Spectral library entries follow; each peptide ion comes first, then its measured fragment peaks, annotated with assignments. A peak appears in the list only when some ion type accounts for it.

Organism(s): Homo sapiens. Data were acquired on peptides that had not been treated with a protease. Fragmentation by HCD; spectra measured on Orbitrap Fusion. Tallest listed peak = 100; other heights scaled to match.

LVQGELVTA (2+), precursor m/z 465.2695
84.044/8 (imm E-H2O)
86.096/43 (imm L/I)
90.055/18 (y1+)
101.071/10 (imm Q)
102.055/4 (imm E)
169.061/3 (GE-H2O internal)
173.092/11 (y2-H2O+)
173.129/4 (VT-CO internal)
185.165/25 (a2+)
186.087/6 (QG internal)
187.071/4 (GE internal)
191.103/100 (y2+)
201.124/7 (VT internal)
213.160/17 (b2+)
228.135/5 (VQ internal)
243.134/3 (EL internal)
272.161/5 (y3-H2O+)
290.172/4 (y3+)
297.120/5 (QGE-H2O internal)
300.156/9 (GEL internal)
315.130/16 (QGE internal)
341.219/8 (b3+)
385.245/3 (y4-H2O+)
398.241/3 (b4+)
399.225/5 (GELV internal)
403.256/5 (y4+)
414.199/4 (VQGE internal)
428.215/9 (QGEL internal)
456.264/7 (prec-H2O++)
499.288/4 (a5+)
509.273/4 (b5-H2O+)
510.257/6 (b5-NH3+)
527.283/17 (b5+)
612.373/5 (a6+)
623.342/5 (b6-NH3+)
640.367/25 (b6+)
699.369/3 (y7-H2O+)
711.440/5 (a7+)
717.378/3 (y7+)
721.424/4 (b7-H2O+)
722.412/5 (b7-NH3+)
739.435/46 (b7+)
822.472/4 (b8-H2O+)
840.482/8 (b8+)
Posterior probability: 99%

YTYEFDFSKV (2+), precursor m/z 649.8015
120.081/21 (imm F)
136.076/100 (imm Y)
216.134/12 (SK internal)
235.108/5 (FS internal)
237.123/45 (a2+)
246.181/8 (y2+)
247.108/10 (b2-H2O+)
263.102/7 (FD internal)
265.118/41 (b2+)
293.113/11 (YE internal)
333.213/9 (y3+)
410.172/9 (b3-H2O+)
480.281/9 (y4+)
517.746/5 (y8++)
555.209/4 (YEFD internal)
557.225/5 (b4+)
591.262/10 (b9++)
595.309/7 (y5+)
640.796/14 (prec-H2O++)
742.376/19 (y6+)
871.419/19 (y7+)
1034.481/59 (y8+)
1053.418/6 (b8+)
1135.530/13 (y9+)
1181.519/4 (b9+)
Posterior probability: 99%

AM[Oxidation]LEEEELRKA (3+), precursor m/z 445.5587
102.055/20 (imm E)
155.081/13 (b2-CH4SO+)
218.150/5 (y2+)
219.080/17 (b2+)
244.171/4 (y4++)
308.692/4 (y5++)
357.224/4 (y3-NH3+)
374.251/10 (y3+)
424.227/41 (prec-CH4SO+++)
437.735/6 (y7++)
487.336/19 (y4+)
493.252/12 (y8-H2O++)
502.257/16 (y8++)
558.799/100 (y9++)
600.320/5 (y10-CH4SO++)
616.378/15 (y5+)
632.317/17 (y10++)
745.420/16 (y6+)
856.453/7 (y7-H2O+)
874.463/33 (y7+)
985.491/5 (y8-H2O+)
1003.506/17 (y8+)
Posterior probability: 99%

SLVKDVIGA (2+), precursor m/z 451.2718
84.081/26 (imm K-NH3)
86.096/100 (imm L/I)
90.055/40 (y1+)
129.066/5 (y2-H2O+)
143.118/4 (IG-CO internal)
147.076/86 (y2+)
171.113/4 (IG internal)
173.128/74 (a2+)
201.123/40 (b2+)
228.171/4 (VK internal)
244.129/6 (KD internal)
260.161/5 (y3+)
300.192/6 (b3+)
328.187/3 (DVI internal)
343.198/13 (VKD internal)
406.748/3 (b8++)
428.287/3 (b4+)
442.266/8 (prec-H2O++)
456.282/11 (LVKD internal)
525.302/4 (b5-H2O+)
543.314/18 (b5+)
584.340/12 (y6-H2O+)
602.351/13 (y6+)
614.390/4 (a6+)
642.382/30 (b6+)
701.419/52 (y7+)
755.465/57 (b7+)
812.486/10 (b8+)
Posterior probability: 99%